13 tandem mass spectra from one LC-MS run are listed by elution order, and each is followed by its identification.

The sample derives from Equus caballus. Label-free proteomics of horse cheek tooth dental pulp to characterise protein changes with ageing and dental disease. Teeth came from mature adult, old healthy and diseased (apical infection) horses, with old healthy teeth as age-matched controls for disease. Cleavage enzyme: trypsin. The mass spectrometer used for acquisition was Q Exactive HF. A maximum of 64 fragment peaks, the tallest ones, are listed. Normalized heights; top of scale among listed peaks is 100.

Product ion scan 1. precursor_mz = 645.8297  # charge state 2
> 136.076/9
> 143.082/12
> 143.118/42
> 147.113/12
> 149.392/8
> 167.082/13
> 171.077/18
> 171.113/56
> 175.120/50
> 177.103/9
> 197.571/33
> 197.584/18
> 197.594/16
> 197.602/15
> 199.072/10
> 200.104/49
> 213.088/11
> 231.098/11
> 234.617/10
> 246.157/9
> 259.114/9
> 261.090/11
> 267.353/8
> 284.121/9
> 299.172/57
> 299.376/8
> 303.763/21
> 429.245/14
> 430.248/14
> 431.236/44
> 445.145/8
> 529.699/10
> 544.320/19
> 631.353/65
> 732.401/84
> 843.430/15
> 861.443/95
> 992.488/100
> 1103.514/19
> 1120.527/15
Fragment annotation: {"175.12": "y1", "246.16": "y2", "431.24": "y4", "544.32": "y5", "631.35": "y6", "732.40": "y7", "861.44": "y8", "992.49": "y9", "171.11": "b2", "299.17": "b3", "843.43": "y8-H2O", "1103.51": "y10-NH3", "143.12": "a2", "200.10": "internal AQ", "213.09": "internal ET-H2O", "231.10": "internal ET", "261.09": "internal ME"}
Assignment: VAQMETSLGQAR - very strong

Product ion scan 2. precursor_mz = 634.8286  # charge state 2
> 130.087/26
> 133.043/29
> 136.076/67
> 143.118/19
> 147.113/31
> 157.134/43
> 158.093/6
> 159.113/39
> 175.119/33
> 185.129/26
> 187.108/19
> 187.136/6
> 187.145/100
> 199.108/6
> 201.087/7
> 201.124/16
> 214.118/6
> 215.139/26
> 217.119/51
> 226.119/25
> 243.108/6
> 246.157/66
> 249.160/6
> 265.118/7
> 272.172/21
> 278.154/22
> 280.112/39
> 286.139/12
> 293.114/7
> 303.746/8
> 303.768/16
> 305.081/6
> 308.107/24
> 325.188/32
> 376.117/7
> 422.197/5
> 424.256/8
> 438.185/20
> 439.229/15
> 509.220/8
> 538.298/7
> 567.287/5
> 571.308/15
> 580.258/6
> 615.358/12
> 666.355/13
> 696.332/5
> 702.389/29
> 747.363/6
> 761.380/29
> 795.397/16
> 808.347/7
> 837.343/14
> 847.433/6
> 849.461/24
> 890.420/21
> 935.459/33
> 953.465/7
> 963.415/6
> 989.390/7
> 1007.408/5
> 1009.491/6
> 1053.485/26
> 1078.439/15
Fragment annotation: {"217.12": "y2", "325.19": "b3", "424.26": "b4", "538.30": "b5", "666.36": "b6", "795.40": "b7", "953.47": "b9", "199.11": "y2-H2O", "935.46": "b9-H2O"}
Assignment: VPQVNQEASVTP - strong

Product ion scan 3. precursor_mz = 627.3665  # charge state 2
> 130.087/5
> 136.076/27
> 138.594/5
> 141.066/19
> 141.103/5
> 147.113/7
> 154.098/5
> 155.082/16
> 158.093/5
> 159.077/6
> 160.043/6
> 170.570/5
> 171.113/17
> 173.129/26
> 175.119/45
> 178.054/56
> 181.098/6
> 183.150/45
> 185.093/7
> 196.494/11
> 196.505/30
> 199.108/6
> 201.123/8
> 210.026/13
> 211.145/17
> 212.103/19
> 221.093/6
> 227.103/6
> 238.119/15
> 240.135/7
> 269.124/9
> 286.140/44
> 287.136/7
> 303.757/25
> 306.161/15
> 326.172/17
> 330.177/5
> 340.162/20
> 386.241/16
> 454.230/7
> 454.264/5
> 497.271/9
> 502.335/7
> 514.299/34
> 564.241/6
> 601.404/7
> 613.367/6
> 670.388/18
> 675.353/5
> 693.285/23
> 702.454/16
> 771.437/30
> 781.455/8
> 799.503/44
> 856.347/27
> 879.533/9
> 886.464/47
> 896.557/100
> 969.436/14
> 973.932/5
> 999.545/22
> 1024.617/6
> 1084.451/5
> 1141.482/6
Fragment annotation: {"175.12": "y1", "502.34": "y4", "601.40": "y5", "702.45": "y6", "799.50": "y7", "896.56": "y8", "1024.62": "y10", "159.08": "b2", "287.14": "b4", "158.09": "y1-NH3", "879.53": "y8-NH3", "141.07": "b2-H2O", "212.10": "b3-H2O", "269.12": "b4-H2O", "340.16": "b5-H2O"}
Assignment: GTAGAPPTVTLLR - very strong
Apparently also in the isolation window: LGDLYEEEMR (2+), giving b2 171.11, b3 286.14, y2 306.16, y5 693.29, y6 856.35, y7 969.44, y9 1141.48

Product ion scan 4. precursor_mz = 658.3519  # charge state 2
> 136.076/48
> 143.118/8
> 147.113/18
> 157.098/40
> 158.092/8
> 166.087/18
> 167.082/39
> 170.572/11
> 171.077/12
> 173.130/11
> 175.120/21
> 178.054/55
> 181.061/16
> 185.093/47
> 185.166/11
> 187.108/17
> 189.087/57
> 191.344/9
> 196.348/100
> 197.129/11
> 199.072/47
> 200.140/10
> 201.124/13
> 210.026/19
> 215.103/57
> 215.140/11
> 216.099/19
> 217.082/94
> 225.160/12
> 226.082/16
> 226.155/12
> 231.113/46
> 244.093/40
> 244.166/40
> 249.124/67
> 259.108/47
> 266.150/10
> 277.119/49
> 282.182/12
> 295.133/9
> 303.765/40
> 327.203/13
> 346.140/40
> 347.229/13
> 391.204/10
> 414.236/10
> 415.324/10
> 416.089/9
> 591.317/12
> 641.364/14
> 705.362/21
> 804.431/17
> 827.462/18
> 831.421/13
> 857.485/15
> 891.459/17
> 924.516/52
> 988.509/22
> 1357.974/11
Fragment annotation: {"147.11": "y1", "244.17": "y2", "391.20": "y3", "591.32": "y5", "705.36": "y6", "804.43": "y7", "891.46": "y8", "988.51": "y9", "215.10": "b2", "226.16": "y2-H2O", "327.20": "y3-CH4SO", "414.24": "y4-CH4SO", "641.36": "y6-CH4SO", "827.46": "y8-CH4SO", "924.52": "y9-CH4SO", "187.11": "a2"}
Assignment: VDLPSVNLSM[+15.9949]PK - strong

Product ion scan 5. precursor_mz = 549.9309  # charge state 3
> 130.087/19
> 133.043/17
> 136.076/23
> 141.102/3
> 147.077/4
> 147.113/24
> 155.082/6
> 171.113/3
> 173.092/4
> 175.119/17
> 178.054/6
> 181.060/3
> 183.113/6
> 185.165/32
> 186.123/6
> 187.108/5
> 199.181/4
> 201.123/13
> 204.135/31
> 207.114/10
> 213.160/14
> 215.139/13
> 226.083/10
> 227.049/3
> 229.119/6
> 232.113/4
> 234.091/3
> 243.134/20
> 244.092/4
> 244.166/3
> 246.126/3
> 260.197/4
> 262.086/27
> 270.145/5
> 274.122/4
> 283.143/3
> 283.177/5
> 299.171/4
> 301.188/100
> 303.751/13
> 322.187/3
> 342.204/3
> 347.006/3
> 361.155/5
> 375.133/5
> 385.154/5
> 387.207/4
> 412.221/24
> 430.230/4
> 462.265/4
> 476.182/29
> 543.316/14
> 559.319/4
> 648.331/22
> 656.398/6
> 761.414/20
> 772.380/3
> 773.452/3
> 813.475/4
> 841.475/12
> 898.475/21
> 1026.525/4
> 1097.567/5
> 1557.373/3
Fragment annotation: {"147.11": "y1", "204.14": "y2", "301.19": "y3", "430.23": "y4", "543.32": "y5", "656.40": "y6", "262.09": "b2", "361.16": "b3", "476.18": "b4", "130.09": "y1-NH3", "186.12": "y2-H2O", "187.11": "y2-NH3", "283.18": "y3-H2O", "412.22": "y4-H2O", "234.09": "a2", "155.08": "internal PG", "201.12": "internal DI-CO", "215.14": "internal LE-CO", "226.08": "internal NE-H2O", "229.12": "internal DI", "243.13": "internal LE", "244.09": "internal NE", "246.13": "internal C[+57.0215]L-CO", "274.12": "internal C[+57.0215]L", "375.13": "internal C[+57.0215]VD", "387.21": "internal C[+57.0215]LL", "133.04": "imm. C(cam)"}
Assignment: TC[+57.0215]VDINEC[+57.0215]LLEPGK - very strong

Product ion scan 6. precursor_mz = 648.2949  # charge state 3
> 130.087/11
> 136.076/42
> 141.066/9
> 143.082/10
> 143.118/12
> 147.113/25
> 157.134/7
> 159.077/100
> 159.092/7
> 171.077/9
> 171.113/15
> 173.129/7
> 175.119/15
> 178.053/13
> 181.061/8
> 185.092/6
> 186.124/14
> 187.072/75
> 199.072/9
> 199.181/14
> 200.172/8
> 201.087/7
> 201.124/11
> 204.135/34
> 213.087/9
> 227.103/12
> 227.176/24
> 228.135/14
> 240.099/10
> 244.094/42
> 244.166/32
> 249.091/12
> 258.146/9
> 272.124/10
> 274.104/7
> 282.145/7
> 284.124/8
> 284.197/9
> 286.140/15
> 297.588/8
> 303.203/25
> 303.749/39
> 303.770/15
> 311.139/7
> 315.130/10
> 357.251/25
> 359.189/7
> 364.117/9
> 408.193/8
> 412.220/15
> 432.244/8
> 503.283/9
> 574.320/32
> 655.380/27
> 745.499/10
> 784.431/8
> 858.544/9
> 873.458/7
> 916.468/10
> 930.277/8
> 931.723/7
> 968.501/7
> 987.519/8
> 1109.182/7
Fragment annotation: {"147.11": "y1", "204.14": "y2", "303.20": "y3", "432.24": "y4", "503.28": "y5", "574.32": "y6", "916.47": "y9", "987.52": "y10", "249.09": "b2", "364.12": "b3", "130.09": "y1-NH3", "186.12": "y2-H2O", "655.38": "y7-H2O", "185.09": "b2-CH4SO", "272.12": "internal AAE", "286.14": "internal EVG", "315.13": "internal QAD"}
Assignment: M[+15.9949]TDSFTEQADQVAAEVGK - very strong

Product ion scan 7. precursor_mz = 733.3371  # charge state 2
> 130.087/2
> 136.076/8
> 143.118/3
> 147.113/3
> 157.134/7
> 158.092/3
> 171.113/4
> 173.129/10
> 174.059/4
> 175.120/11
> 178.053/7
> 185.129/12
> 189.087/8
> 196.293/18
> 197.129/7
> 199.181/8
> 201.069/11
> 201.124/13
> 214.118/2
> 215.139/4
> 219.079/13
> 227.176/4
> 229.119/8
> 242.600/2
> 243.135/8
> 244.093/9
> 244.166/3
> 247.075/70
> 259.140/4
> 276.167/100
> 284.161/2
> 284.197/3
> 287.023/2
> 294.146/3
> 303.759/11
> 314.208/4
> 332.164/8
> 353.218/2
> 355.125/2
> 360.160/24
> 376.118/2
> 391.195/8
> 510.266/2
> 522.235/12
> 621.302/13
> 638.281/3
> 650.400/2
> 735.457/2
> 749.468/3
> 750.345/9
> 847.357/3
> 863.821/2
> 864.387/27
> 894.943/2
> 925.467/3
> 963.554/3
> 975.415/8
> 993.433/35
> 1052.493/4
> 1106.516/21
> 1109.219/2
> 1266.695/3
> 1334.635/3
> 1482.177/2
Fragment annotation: {"175.12": "y1", "276.17": "y2", "391.20": "y3", "522.24": "y4", "621.30": "y5", "750.35": "y6", "864.39": "y7", "993.43": "y8", "1106.52": "y9", "1334.64": "y11", "247.08": "b2", "360.16": "b3", "158.09": "y1-NH3", "259.14": "y2-NH3", "847.36": "y7-NH3", "975.42": "y8-H2O", "219.08": "a2", "332.16": "a3", "199.18": "internal IL-CO", "201.12": "internal DI-CO", "215.14": "internal LE-CO", "227.18": "internal IL", "229.12": "internal DI", "243.14": "internal LE", "244.09": "internal EN"}
Assignment: MDILENEVMDTR - very strong

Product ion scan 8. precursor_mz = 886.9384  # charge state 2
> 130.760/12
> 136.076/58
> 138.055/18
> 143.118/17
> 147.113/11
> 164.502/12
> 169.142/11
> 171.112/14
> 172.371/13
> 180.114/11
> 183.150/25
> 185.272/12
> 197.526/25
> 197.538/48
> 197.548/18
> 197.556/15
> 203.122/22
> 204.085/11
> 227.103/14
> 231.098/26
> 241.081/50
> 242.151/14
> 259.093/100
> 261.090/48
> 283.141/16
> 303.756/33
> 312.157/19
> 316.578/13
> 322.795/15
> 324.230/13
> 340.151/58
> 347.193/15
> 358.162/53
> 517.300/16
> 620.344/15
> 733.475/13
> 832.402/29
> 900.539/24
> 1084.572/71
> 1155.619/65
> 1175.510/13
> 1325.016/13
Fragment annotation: {"147.11": "y1", "347.19": "y3", "517.30": "y5", "832.40": "y8", "1155.62": "y11", "259.09": "b2", "358.16": "b3", "241.08": "b2-H2O", "340.15": "b3-H2O", "231.10": "a2", "324.23": "internal PLL"}
Assignment: EEVMEPLLGEEGLEAK - strong

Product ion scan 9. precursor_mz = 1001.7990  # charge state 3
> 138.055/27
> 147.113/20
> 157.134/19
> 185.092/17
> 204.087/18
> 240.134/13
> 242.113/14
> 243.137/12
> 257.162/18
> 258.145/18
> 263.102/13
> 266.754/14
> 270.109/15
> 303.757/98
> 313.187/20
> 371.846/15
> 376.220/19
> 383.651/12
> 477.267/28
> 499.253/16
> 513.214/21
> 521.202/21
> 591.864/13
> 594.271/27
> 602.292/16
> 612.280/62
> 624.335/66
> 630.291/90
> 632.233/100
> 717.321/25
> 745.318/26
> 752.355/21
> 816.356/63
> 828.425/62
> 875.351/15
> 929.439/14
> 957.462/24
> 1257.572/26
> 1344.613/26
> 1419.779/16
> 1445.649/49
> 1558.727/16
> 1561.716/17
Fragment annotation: {"147.11": "y1", "376.22": "y3", "477.27": "y4", "624.34": "y5", "828.43": "y7", "957.46": "y8", "1257.57": "y11", "1344.61": "y12", "630.29": "b7", "1445.65": "b15", "1558.73": "b16", "257.16": "y2-H2O", "258.15": "y2-NH3", "513.21": "b6-H2O", "612.28": "b7-H2O", "185.09": "internal PS", "242.11": "internal GPS", "270.11": "internal PGD", "313.19": "internal QLA", "632.23": "internal PGDSM[+15.9949]Q"}
Assignment: MGPSSAVPGDSM[+15.9949]QLAITSGNEEGFFTTQK - strong

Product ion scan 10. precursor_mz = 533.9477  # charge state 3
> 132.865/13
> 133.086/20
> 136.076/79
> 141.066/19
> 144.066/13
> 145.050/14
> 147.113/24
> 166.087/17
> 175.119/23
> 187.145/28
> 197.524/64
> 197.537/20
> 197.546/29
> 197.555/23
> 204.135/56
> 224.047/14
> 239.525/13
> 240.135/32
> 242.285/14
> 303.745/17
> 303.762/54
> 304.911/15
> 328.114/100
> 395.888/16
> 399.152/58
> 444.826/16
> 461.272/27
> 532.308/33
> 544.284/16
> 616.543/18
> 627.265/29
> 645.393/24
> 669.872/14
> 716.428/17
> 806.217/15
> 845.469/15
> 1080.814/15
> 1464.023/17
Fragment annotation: {"147.11": "y1", "204.14": "y2", "461.27": "y5", "532.31": "y6", "645.39": "y7", "716.43": "y8", "845.47": "y9", "141.07": "b2-H2O", "240.14": "b3-H2O", "328.11": "internal PDD", "399.15": "internal PDDA", "627.27": "internal PDDAVE"}
Assignment: GTVPDDAVEALAGSLGK - strong

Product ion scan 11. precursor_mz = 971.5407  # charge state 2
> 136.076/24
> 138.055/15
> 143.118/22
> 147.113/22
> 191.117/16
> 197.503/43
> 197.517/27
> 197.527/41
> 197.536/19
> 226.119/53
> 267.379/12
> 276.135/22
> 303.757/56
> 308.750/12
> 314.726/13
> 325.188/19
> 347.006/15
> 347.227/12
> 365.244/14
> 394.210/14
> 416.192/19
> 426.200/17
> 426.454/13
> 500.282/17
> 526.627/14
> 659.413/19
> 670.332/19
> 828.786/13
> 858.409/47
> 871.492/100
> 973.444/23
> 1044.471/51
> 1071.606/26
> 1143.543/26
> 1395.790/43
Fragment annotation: {"147.11": "y1", "347.23": "y3", "659.41": "y6", "871.49": "y8", "1071.61": "y10", "1395.79": "y13", "276.14": "b3", "191.12": "a2", "325.19": "internal PQV", "426.20": "internal PDVN"}
Assignment: AFGISAPQVSIPDVNVSLK - strong
Apparently also in the isolation window: QVYEEEYGSNLEDDVVADTSGFYQR (3+), giving y5 670.33, y7 858.41, y8 973.44, y9 1044.47, y10 1143.54

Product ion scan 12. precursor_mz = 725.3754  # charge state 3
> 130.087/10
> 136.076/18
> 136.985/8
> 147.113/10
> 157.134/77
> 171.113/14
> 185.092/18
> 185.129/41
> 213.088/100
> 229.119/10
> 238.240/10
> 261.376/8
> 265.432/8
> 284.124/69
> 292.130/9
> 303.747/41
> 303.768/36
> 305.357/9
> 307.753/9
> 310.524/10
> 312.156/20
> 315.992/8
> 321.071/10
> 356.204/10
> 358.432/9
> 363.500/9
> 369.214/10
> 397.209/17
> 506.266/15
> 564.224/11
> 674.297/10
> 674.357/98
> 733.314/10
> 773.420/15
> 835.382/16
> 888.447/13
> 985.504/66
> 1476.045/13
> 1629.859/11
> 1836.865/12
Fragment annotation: {"147.11": "y1", "506.27": "y4", "674.36": "y6", "773.42": "y7", "888.45": "y8", "985.50": "y9", "185.13": "b2", "835.38": "b7", "130.09": "y1-NH3", "397.21": "b4-H2O", "157.13": "a2", "171.11": "internal VA", "185.09": "internal PD-CO", "213.09": "internal PD", "229.12": "internal EV", "284.12": "internal PAD", "292.13": "internal YQ", "312.16": "internal PDV", "136.08": "imm. Y"}
Assignment: AIETYQEVAALPDVPADLMK - strong

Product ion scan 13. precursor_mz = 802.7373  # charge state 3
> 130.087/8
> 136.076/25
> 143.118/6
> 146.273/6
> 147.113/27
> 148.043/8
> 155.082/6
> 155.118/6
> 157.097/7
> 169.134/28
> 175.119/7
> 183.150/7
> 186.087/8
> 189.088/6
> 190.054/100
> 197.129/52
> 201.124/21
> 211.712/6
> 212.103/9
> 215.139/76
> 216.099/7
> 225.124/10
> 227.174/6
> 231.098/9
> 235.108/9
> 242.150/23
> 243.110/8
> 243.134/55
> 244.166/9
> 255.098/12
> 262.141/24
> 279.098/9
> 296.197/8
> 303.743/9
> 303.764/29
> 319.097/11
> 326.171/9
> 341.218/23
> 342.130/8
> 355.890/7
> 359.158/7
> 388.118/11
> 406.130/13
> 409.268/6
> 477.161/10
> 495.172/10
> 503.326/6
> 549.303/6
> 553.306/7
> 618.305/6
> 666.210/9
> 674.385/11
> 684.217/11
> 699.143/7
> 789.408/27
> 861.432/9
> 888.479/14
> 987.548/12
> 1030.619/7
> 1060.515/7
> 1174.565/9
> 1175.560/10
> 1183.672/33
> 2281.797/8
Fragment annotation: {"147.11": "y1", "503.33": "y5", "674.39": "y7", "789.41": "y8", "888.48": "y9", "987.55": "y10", "1183.67": "y12", "190.05": "b1", "319.10": "b2", "406.13": "b3", "684.22": "b5", "130.09": "y1-NH3", "255.10": "b2-CH4SO", "342.13": "b3-CH4SO", "388.12": "b3-H2O", "666.21": "b5-H2O", "296.20": "internal PVV", "495.17": "internal ESYD", "136.08": "imm. Y"}
Assignment: [+42.0106]-M[+15.9949]ESYDIIANQPVVVDNGSGVIK - very strong